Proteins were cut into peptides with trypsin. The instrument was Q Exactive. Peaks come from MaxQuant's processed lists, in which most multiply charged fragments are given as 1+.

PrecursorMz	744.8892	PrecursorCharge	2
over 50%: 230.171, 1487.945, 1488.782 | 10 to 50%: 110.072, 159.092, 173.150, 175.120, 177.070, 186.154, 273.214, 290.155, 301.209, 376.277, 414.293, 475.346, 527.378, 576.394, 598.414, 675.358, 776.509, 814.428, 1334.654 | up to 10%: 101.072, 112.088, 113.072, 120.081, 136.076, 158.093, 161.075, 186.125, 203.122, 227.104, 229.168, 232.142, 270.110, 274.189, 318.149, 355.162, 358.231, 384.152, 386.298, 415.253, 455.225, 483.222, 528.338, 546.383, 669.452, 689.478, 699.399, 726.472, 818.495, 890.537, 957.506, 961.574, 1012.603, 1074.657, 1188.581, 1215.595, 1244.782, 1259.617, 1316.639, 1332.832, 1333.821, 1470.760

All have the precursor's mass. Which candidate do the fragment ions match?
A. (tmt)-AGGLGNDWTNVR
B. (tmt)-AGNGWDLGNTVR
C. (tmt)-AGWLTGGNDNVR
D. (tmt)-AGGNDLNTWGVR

A, peptide (tmt)-AGGLGNDWTNVR.

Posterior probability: 0.99
Fragment assignments: 230.17 -> tag ion | 1488.78 -> precursor | 301.21 -> b1 | 175.12 -> y1 | 675.36 -> y5 | 814.43 -> b7 | 273.21 -> a1 | 159.09 -> imm(W) | 158.09 -> y1-NH3 | 112.09 -> imm(R-NH3) | 1188.58 -> y11 | 415.25 -> b3 | 528.34 -> b4 | 699.40 -> b6 | 358.23 -> b2 | 1215.60 -> b10 | 274.19 -> y2